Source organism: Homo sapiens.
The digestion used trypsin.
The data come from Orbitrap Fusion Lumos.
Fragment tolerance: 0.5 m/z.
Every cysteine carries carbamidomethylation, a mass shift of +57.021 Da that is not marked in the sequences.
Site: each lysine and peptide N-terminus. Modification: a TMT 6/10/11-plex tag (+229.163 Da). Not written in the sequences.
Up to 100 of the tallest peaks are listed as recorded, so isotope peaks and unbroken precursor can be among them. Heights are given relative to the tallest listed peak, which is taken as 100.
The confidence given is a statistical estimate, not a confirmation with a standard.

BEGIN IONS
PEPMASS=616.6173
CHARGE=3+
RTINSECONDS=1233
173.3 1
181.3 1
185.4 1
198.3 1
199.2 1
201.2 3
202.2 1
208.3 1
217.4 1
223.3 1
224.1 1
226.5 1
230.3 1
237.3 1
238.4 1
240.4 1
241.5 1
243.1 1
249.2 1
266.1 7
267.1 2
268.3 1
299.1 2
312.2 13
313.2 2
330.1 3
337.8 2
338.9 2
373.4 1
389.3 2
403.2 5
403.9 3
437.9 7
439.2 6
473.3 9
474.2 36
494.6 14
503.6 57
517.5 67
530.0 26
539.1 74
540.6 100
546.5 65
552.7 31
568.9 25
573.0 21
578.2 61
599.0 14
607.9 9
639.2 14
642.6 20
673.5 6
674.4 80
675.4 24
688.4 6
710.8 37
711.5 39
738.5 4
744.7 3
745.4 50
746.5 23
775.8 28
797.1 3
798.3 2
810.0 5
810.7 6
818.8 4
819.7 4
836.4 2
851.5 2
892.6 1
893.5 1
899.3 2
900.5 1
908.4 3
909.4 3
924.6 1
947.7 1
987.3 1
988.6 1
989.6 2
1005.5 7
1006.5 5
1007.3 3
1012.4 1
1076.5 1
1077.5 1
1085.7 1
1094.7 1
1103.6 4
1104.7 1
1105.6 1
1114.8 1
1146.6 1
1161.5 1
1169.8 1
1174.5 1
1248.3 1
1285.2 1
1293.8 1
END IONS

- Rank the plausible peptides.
  EDAEAPGIRDHES(+79.97)L [near certain, 99%]

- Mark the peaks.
  y6 = 836.4; y8²⁺ = 503.6; y9 = 1103.6; y9²⁺ = 552.7; b2 = 474.2; b4 = 674.4; b7 = 899.3; b10²⁺ = 642.6; b11²⁺ = 710.8; b12²⁺ = 775.8; b13³⁺ = 573.0; y2-H3PO4 = 201.2; y3-H3PO4 = 330.1; y6-H3PO4 = 738.5; y8-H3PO4 = 908.4; y8-H2O²⁺ = 494.6; y9-H3PO4 = 1005.5; y10-H3PO4²⁺ = 539.1; y12-H3PO4²⁺ = 639.2; b13-H3PO4²⁺ = 810.0; b13-H3PO4³⁺ = 540.6; b12³⁺ or a3 = 517.5; b5 or y13²⁺ = 745.4; b4 iso1 = 675.4; y9 iso1 = 1104.7